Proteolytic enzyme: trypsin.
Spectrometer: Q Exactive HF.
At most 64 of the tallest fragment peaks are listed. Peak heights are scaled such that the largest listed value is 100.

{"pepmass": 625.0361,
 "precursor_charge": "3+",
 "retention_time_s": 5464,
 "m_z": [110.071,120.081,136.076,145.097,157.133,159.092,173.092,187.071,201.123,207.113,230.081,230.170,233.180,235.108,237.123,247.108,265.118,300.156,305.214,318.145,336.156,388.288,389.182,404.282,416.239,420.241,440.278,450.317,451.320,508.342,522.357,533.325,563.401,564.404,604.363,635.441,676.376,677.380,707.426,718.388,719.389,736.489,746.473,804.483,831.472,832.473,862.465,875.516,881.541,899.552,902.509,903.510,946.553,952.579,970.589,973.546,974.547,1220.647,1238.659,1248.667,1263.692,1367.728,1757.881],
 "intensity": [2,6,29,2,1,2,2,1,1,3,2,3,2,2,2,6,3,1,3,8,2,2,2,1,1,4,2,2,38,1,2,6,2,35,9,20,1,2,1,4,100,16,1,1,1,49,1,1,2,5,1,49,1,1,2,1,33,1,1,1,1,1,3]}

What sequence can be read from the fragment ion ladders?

The precursor, m/z 625.0361 with charge state 3+, has neutral mass 1872.086 Da.

y ions: C-terminus first, starting mass water plus a proton (19.018):
y1 451.320: +432.302 = K(+304.21)
y2 564.404: +113.084 = L/I
y3 635.441: +71.037 = A
y4 736.489: +101.048 = T
y5 899.552: +163.063 = Y
y6 970.589: +71.037 = A
From the final y ion to the whole peptide (MH+): 902.50 = a gap, not read here

b fragments, read from the N-terminus, starting with one proton (1.007):
b1 420.241: +419.234 = D with the terminal +304.21
b2 533.325: +113.084 = L/I
b3 604.363: +71.038 = A
b4 719.389: +115.026 = D
b5 832.473: +113.084 = L/I
b6 903.510: +71.037 = A
b7 974.547: +71.037 = A
b9 1238.659: +264.112 = possibly T + Y (order not shown)
Going from the last b ion to the whole peptide (MH+ minus water): 616.42 = a gap, not read here

The peptide matched here is [TMTpro]-DLADLAAYTALK[TMTpro]; its mass is calculated as 1872.085 Da. The masses do not tell L from I, so that choice is not read from the ladders.

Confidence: firm
Assignments: {"719.389": "b4", "832.473": "b5", "903.510": "b6", "451.320": "y1", "564.404": "y2", "974.547": "b7", "136.076": "imm. Y", "635.441": "y3", "736.489": "y4", "604.363": "b3", "318.145": "int. AYT-18", "247.108": "int. YT-18", "533.325": "b2", "899.552": "y5", "420.241": "b1", "305.214": "cleaved tag", "265.118": "int. YT", "207.113": "int. AY-28", "145.097": "int. TA-28", "173.092": "int. TA", "970.589": "y6", "881.541": "y5-18", "237.123": "int. YT-28", "336.156": "int. AYT", "235.108": "int. AY", "1238.659": "b9", "952.579": "y6-18", "875.516": "a6", "187.071": "int. AD", "804.483": "a5", "1220.647": "b9-18", "300.156": "int. LAD", "946.553": "a7"}